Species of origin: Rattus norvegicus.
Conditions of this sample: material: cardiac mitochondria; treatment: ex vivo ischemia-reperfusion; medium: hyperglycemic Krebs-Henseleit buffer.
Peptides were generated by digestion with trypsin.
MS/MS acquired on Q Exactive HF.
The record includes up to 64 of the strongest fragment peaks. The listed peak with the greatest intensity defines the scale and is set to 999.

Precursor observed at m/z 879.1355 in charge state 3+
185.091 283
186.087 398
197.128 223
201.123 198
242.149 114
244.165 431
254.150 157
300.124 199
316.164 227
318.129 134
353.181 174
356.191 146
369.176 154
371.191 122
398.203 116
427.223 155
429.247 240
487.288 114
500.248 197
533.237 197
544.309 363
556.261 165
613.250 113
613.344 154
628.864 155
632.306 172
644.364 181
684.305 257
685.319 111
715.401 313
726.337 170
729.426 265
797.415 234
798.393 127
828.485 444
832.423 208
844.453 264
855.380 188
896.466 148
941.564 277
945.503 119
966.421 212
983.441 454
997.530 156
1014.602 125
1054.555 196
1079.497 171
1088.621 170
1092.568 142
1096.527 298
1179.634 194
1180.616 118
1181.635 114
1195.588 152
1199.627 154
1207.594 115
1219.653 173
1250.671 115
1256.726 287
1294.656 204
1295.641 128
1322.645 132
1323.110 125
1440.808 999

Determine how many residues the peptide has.
Peptide length = 25 residues.

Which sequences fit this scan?
#1 NANPSELEQIVPSPAFILAAESLPK	99%

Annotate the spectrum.
internal PS (185.091), b2 (186.087), internal VP (197.128), internal SL (201.123), internal QI (242.149), y2 (244.165), internal PAF (316.164), internal PSPA (353.181), internal LEQ (371.191), internal PAFI (429.247), internal PSPAF (500.248), internal PSELE (556.261), b6 (613.250), y12^2+ (628.864), y6 (644.364), y7 (715.401), b7 (726.337), y8 (828.485), b8 (855.380), y9 (941.564), b9-NH3 (966.421), b9 (983.441), b10-NH3 (1079.497), y10 (1088.621), b10 (1096.527), b11 (1195.588), y12 (1256.726), y14 (1440.808)

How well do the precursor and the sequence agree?
Compared with the calculated m/z (879.1374), the error amounts to -2.2 ppm.